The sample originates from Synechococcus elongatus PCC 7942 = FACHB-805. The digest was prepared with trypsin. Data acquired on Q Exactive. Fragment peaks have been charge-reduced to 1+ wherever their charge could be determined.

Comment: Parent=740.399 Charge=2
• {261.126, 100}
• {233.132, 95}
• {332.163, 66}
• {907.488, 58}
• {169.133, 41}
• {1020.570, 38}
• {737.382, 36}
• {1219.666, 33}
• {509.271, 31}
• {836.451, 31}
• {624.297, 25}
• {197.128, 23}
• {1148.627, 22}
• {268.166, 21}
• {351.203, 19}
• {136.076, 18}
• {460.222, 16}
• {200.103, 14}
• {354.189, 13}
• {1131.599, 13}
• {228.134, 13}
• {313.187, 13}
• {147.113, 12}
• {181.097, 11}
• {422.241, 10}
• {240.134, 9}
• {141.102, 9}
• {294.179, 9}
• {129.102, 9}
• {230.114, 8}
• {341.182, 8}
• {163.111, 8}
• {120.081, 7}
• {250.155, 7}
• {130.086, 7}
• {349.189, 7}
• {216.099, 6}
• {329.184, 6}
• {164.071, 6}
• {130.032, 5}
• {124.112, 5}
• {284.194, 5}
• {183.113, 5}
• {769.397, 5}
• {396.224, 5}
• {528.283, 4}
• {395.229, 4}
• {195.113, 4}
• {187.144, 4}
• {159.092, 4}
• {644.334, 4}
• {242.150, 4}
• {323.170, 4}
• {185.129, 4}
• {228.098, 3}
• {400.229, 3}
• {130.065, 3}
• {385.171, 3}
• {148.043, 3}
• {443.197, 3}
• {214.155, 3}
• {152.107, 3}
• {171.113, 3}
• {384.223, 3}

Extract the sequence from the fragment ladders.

The precursor ion at m/z 740.399 carries charge 2+, so its neutral mass is 1478.783 Da.

y series, read from the C-terminus, starting from water plus a proton (19.018):
y1 147.113: +128.095 = K
y2 294.179: +147.066 = F
y3 351.203: +57.024 = G
y4 422.241: +71.038 = A
y5 509.271: +87.030 = S
y6 624.297: +115.026 = D
y7 737.382: +113.085 = L/I
y8 836.451: +99.069 = V
y9 907.488: +71.037 = A
y10 1020.570: +113.082 = L/I
y11 1148.627: +128.057 = Q
y12 1219.666: +71.039 = A
Intact peptide (MH+) less the final y ion: 260.12 = perhaps L/I + M(+15.99), or P + Y (order unknown)

In the b series, reading runs from the N-terminus and begins at a proton (1.007):
b2 261.126: +260.119 = perhaps L/I + M(+15.99), or P + Y (order unknown)
b3 332.163: +71.037 = A
b4 460.222: +128.059 = Q

From these steps alone: (260.119 Da)AQLAVLDSAGFK. Read L as L or I.

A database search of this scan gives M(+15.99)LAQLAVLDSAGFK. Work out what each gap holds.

260.119 = M(+15.99)L (calculated 260.119)
Total: 1478.780 Da calculated, 1478.783 Da from the precursor.

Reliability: 99%
Explained peaks: 120.081 imm(F), 129.102 y1-H2O, 130.086 y1-NH3, 147.113 y1, 171.113 internal AV, 185.129 internal LA, 197.128 b2-CH4SO, 200.103 internal AQ, 214.155 internal QL-CO, 216.099 internal SAG, 233.132 a2, 242.150 internal QL, 261.126 b2, 268.166 b3-CH4SO, 284.194 internal LAV, 294.179 y2, 313.187 internal LAQ, 332.163 b3, 351.203 y3, 384.223 internal AQLA, 396.224 b4-CH4SO, 422.241 y4, 443.197 b4-NH3, 460.222 b4, 509.271 y5, 624.297 y6, 737.382 y7, 836.451 y8, 907.488 y9, 1020.570 y10, 1131.599 y11-NH3, 1148.627 y11, 1219.666 y12